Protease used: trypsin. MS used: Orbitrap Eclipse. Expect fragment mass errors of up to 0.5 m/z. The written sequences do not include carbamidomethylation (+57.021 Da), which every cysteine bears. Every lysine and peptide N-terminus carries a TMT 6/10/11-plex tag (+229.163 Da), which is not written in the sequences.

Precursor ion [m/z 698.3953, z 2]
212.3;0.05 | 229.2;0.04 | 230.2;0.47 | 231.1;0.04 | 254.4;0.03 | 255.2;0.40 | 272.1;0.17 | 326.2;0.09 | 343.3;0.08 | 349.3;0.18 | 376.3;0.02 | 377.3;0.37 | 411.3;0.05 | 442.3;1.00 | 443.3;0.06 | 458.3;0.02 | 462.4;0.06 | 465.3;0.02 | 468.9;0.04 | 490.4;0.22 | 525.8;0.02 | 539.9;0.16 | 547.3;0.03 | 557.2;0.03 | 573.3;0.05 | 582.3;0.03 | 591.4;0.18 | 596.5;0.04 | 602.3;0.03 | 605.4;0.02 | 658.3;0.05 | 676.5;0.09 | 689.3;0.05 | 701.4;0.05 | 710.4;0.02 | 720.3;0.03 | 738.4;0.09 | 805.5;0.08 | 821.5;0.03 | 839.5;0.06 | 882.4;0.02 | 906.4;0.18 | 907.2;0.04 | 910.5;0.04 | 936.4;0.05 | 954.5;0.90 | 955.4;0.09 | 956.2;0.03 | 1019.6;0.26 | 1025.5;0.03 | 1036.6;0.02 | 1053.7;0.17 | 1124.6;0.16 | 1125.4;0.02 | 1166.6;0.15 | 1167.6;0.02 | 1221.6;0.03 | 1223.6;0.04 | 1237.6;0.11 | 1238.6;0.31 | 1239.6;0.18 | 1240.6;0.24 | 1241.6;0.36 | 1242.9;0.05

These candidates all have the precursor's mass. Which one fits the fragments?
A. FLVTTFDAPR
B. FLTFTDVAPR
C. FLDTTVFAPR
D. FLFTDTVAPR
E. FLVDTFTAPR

FLTFTDVAPR (B). Matching b and y ions: 11 for A, 17 for B, 10 for C, 13 for D and 11 for E.

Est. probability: 0.99
Labelled peaks: 272.1 -> y2; 343.3 -> y3; 442.3 -> y4; 658.3 -> y6; 805.5 -> y7; 906.4 -> y8; 1019.6 -> y9; 377.3 -> b1; 490.4 -> b2; 591.4 -> b3; 738.4 -> b4; 839.5 -> b5; 954.5 -> b6; 1053.7 -> b7; 1124.6 -> b8; 1221.6 -> b9; 255.2 -> y2-17; 326.2 -> y3-17; 573.3 -> b3-18; 821.5 -> b5-18; 936.4 -> b6-18; 349.3 -> a1; 462.4 -> a2; 710.4 -> a4; 1025.5 -> a7; 443.3 -> y4 M+1; 955.4 -> b6 M+1